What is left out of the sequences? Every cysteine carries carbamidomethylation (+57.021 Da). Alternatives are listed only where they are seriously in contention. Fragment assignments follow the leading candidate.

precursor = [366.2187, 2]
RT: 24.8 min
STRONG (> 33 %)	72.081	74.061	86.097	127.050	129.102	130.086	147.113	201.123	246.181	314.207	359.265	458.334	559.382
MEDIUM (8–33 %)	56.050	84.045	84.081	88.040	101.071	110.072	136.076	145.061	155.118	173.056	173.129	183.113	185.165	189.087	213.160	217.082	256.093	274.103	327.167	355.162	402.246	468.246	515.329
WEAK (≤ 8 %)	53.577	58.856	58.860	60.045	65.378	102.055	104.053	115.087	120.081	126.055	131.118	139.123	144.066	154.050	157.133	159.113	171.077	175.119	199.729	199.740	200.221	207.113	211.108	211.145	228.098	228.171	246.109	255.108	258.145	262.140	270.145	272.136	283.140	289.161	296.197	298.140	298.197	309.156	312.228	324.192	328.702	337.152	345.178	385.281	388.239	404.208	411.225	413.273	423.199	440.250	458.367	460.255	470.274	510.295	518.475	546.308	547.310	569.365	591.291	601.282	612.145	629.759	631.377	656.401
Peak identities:
72.081 Imm-V
74.061 Imm-T
84.081 Imm-K-NH3
86.097 Imm-L/I
88.040 Imm-D
129.102 y1-H2O
130.086 y1-NH3
145.061 a2
147.113 y1
173.056 b2
173.129 internal TV-CO
183.113 internal TV-H2O
185.165 internal VL-CO
189.087 internal DT-CO
201.123 internal TV
213.160 internal VL
217.082 internal DT
228.171 y2-H2O
246.109 a3
246.181 y2
256.093 b3-H2O
274.103 b3
296.197 internal TVL-H2O
312.228 internal VLV
314.207 internal TVL
328.702 y6-H2O 2+
355.162 b4-H2O
359.265 y3
413.273 internal TVLV
458.334 y4
468.246 b5-H2O
559.382 y5
656.401 y6-H2O
Assignment: GDTVLVK
Probability: 0.99
Lower-ranked matches: none
Error: +0.5 ppm | From protein: vesicle-fusing ATPase (G4M0P7) | Position in protein: 51-57 | Observed mass: 730.423 Da

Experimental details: The sample was taken from Schistosoma mansoni. Conditions of this sample: material: esophageal fragment; time: adult, 45 days after mouse infection. Protease: trypsin.